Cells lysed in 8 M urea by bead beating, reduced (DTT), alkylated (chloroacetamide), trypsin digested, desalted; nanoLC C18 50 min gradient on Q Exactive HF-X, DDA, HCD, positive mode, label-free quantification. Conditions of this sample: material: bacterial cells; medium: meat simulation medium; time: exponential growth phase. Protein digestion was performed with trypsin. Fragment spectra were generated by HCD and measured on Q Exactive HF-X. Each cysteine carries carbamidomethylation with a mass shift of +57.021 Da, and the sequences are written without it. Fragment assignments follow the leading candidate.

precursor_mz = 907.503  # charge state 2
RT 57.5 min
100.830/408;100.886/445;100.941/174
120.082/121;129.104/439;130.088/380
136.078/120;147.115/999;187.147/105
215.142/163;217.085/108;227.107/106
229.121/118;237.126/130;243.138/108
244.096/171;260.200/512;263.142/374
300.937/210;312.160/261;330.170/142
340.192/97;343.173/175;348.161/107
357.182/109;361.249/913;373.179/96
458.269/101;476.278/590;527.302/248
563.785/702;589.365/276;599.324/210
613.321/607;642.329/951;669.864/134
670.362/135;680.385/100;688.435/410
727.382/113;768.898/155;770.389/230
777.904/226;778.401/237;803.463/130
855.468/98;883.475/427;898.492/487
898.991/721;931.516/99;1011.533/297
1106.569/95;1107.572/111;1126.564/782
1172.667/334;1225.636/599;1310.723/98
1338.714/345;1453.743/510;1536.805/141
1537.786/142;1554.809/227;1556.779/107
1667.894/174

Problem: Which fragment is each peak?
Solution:
147.115	y1 +K
260.200	y2 +I
361.249	y3 +T
476.278	y4 +D
589.365	y5 +I
688.435	y6 +V
803.463	y7 +D
931.516	y8 +Q
1172.667	y10 +QI
343.173	b3 +RGE
527.302	b5 +AI
642.329	b6 +D
770.389	b7 +Q
883.475	b8 +I
1011.533	b9 +Q
1126.564	b10 +D
563.785	b10++
1225.636	b11 +V
613.321	b11++
1338.714	b12 +I
669.864	b12++
1453.743	b13 +D
727.382	b13++
1554.809	b14 +T
777.904	b14++
1667.894	b15 +I
129.104	y1-H2O
130.088	y1-NH3
458.269	y4-H2O
768.898	b14-H2O++
1310.723	a12
898.492	p-H2O++
898.991	p-NH3++
187.147	internal-TI-CO
215.142	internal-TI
217.085	internal-DT
229.121	internal-ID
244.096	internal-DQ
312.160	internal-IDT-H2O
330.170	internal-IDT
357.182	internal-IDQ
670.362	b12++ 13C
778.401	b14++ 13C

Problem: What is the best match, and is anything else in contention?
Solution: RGEAIDQIQDVIDTIK, 99%

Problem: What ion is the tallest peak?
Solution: You are looking at y1 at m/z 147.115, which corresponds to the last residue (K), charge 1+.

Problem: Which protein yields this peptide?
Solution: Thymidylate synthase (thyA, A0A1D2KV23, Brochothrix thermosphacta), residues 160 to 175; number of other genes with the same peptide: 1.